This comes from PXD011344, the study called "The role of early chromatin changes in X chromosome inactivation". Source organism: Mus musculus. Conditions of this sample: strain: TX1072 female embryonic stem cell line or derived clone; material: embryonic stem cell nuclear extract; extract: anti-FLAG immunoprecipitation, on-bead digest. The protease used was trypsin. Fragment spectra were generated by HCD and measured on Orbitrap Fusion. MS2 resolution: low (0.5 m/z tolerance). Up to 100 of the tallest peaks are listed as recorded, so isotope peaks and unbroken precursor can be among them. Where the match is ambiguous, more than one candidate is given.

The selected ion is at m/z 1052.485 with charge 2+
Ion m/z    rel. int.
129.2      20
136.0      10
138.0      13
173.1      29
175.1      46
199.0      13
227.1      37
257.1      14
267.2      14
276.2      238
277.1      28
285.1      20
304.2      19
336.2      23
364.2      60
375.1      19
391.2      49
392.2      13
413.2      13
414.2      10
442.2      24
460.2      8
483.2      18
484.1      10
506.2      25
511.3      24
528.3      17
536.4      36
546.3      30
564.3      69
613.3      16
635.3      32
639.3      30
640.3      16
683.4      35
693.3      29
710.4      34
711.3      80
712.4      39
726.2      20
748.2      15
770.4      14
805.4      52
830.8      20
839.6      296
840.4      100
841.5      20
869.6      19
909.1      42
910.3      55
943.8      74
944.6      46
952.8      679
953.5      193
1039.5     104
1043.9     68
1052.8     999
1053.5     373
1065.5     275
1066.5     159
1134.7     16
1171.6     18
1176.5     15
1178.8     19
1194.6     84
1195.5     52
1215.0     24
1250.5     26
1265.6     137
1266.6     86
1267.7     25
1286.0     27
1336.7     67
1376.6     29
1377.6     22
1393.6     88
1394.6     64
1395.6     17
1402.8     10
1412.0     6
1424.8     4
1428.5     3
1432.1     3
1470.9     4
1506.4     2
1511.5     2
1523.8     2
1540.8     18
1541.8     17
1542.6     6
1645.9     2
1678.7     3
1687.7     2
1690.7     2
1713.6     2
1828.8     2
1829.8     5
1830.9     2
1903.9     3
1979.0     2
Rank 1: SLPEHFQAEPYGLEDDTR [99%]
Molecular formula: C92H134N24O33
Theoretical neutral mass: 2102.9545 Da
Explained intensity: 52%
Backbone bonds with an ion: 14 of 17
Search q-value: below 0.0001
Species: Mus musculus
Neutral mass: 2102.955 Da
Identified fragments: [(136.0, "Y immonium"), (173.1, "a2"), (175.1, "y1"), (276.2, "y2"), (391.2, "y3"), (392.2, "y3 M+1"), (506.2, "y4"), (536.4, "a5"), (546.3, "b5-18"), (564.3, "b5"), (635.3, "y5"), (683.4, "a6"), (693.3, "b6-18"), (711.3, "b6"), (712.4, "b6 M+1"), (748.2, "y6"), (805.4, "y7"), (839.6, "y14(2+)"), (910.3, "b8"), (952.8, "y16(2+)"), (1039.5, "b9"), (1065.5, "y9"), (1066.5, "y9 M+1"), (1176.5, "y10-18"), (1194.6, "y10"), (1195.5, "y10 M+1"), (1265.6, "y11"), (1266.6, "y11 M+1"), (1376.6, "y12-17"), (1377.6, "y12-17 M+1"), (1393.6, "y12"), (1394.6, "y12 M+1"), (1540.8, "y13"), (1541.8, "y13 M+1"), (1828.8, "b16")]